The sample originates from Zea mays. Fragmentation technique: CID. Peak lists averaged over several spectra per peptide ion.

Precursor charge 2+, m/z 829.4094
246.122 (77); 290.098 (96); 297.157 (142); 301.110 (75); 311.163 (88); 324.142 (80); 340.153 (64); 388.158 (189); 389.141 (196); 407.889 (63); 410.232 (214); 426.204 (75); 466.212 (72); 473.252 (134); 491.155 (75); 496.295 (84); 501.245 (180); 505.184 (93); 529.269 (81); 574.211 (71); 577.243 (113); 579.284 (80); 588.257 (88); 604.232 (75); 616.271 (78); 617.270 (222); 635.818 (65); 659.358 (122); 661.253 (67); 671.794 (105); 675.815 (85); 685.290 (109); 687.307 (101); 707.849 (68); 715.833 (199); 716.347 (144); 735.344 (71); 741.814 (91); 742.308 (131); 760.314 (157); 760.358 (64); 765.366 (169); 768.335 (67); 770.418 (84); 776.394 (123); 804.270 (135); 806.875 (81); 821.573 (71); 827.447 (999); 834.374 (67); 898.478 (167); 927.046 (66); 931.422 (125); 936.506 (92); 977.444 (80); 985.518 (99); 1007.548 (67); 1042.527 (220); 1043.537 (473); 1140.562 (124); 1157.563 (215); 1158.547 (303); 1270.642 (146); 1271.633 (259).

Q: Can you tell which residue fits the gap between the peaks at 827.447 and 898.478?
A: For a gap of 71.031, the match is alanine (A), with residue mass 71.037.

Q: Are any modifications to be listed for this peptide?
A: Yes, it carries carbamidomethylation on C4.

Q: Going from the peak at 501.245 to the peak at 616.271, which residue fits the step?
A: The gap amounts to 115.026; the matching residue is aspartate (D) at residue mass 115.027.

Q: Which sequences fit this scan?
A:
1) GAVC[Carbamidomethyl]LDGSAPAYHLAR, probability 99%

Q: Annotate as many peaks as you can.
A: y4+ at 496.295, y5+ at 659.358, y7+ at 827.447, y8+ at 898.478, y9+ at 985.518, y10+ at 1042.527, y11+ at 1157.563, y11++ at 579.284, y12+ at 1270.642, y12++ at 635.818, y13++ at 715.833, y14++ at 765.366, b4+ at 388.158, b5+ at 501.245, b6+ at 616.271, b8+ at 760.314, b8-H2O+ at 742.308, a5+ at 473.252, int(C[Carbamidomethyl]LD) at 389.141, y11+ M+1 at 1158.547